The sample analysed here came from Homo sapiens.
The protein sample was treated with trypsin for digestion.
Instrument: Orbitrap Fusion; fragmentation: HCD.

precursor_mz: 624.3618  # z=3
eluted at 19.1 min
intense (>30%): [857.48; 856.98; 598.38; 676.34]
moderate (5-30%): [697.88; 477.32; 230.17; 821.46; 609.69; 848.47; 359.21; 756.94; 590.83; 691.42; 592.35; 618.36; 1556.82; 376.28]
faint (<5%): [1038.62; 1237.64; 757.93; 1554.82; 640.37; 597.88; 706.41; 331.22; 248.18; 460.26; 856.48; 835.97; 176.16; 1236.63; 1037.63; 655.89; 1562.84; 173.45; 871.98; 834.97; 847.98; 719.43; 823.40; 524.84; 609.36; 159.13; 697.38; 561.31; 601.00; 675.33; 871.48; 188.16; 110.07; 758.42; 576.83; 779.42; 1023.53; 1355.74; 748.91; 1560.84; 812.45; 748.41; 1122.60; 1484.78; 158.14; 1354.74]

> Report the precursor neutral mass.
Mass (neutral) 1870.064 Da, computed as (m/z − 1.00728) × 3.

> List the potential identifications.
{"(+229.16)-ETTDFK(+229.16)VDTK(+229.16)": "99%"}

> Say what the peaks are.
intact tag 230.17, a1+ 331.22, b1+ 359.21, y1+ 376.28, b2+ 460.26, y2+ 477.32, y5++ 524.84, b3+ 561.31, b6++ 590.83, y3+ 592.35, y6++ 598.38, prec-H2O+++ 618.36, b7++ 640.37, y7++ 655.89, b4+ 676.34, y4+ 691.42, b8++ 697.88, y8++ 706.41, internal DFK(+229.16)V 719.43, b9++ 748.41, b9++ M+1 748.91, y9++ 756.94, b5+ 823.40

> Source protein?
Filamin-B (FLNB, O75369), residues 471 to 480.

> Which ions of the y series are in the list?
y1, y2, y3, y4, y5, y6, y7, y8 and y9.

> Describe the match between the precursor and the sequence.
The error is -1.1 ppm relative to the theoretical m/z of 624.3625.